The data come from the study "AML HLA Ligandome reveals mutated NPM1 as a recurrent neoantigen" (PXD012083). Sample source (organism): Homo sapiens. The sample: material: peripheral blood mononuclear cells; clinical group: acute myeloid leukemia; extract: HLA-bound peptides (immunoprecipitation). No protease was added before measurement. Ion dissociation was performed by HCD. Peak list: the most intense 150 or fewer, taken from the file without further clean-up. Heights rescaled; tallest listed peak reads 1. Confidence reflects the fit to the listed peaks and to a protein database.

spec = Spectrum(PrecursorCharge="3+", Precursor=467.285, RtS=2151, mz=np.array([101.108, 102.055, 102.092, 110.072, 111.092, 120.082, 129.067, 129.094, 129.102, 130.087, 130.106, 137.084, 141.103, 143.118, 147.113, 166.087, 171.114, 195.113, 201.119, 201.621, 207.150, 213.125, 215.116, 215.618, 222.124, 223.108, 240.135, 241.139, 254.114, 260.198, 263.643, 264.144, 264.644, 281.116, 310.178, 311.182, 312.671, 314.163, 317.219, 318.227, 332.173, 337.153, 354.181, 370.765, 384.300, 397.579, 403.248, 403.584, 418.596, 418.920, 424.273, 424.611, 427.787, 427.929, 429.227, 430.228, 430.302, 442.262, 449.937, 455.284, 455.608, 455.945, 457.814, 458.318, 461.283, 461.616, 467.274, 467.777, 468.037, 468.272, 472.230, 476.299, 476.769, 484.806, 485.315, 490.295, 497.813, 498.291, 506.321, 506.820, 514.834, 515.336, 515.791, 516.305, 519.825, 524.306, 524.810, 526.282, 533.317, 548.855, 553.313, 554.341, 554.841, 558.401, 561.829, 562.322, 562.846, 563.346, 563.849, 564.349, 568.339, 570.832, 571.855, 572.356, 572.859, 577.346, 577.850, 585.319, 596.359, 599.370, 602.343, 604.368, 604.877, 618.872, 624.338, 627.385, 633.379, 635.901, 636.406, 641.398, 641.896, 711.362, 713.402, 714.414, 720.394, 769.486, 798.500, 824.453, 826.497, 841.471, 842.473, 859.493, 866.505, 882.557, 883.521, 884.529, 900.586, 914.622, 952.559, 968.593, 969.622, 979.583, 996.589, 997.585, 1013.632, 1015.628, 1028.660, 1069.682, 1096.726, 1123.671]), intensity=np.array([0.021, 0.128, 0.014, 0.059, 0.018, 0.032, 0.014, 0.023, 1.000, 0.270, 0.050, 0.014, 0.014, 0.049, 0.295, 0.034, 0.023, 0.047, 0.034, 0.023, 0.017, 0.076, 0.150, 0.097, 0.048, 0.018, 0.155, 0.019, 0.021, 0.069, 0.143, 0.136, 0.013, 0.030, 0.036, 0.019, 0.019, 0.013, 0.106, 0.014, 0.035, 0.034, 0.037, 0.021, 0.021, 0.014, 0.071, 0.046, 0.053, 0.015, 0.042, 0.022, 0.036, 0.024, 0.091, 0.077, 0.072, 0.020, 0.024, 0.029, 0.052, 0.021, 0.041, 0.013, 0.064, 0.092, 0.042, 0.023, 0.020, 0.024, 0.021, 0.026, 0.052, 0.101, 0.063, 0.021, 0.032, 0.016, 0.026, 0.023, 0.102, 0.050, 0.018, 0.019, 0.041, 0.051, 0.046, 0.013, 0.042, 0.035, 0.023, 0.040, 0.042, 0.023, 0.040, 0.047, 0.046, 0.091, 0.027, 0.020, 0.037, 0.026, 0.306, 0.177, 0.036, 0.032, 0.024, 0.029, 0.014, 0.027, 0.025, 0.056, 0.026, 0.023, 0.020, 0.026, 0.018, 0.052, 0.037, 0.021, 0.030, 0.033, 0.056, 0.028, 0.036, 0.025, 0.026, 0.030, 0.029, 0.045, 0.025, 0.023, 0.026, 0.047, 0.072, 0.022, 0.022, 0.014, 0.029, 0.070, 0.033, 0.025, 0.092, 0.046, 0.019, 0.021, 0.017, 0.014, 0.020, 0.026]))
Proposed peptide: EKNNSRIKLGLK
Certainty: low
Other contenders: EKNNSRIKLGIK [low]
I/L variants: identical fragment masses.
Observed mass: 1398.833 Da
Matched peaks, assuming the first:
129.102 y1-H2O
571.855 y10^2
147.113 y1
130.087 y1-NH3
572.356 y10^2 13C
240.135 b2-H2O
102.055 a1
317.219 y3
514.834 y9^2
461.616 p-NH3^3
563.346 y10-NH3^2
430.302 y4
260.198 y2
461.283 p-H2O^3
635.901 y11^2
476.769 b8-H2O^2
515.336 y9^2 13C
130.106 y1-H2O 13C
562.322 b10-NH3^2
562.846 y10-H2O^2
533.317 b9-H2O^2
424.273 y11^3
457.814 y8^2
561.829 b10-H2O^2
636.406 y11^2 13C
354.181 b3-H2O
572.859 y10^2 13C2
711.362 b6-H2O
824.453 b7-H2O
563.849 y10-NH3^2 13C
627.385 y11-NH3^2
570.832 b10^2
506.321 y9-NH3^2
558.401 y5
506.820 y9-NH3^2 13C
424.611 y11^3 13C
101.108 imm. K
472.230 internal NNSR
564.349 y10-NH3^2 13C2
241.139 b2-H2O 13C
1028.660 y9
914.622 y8
458.318 y8^2 13C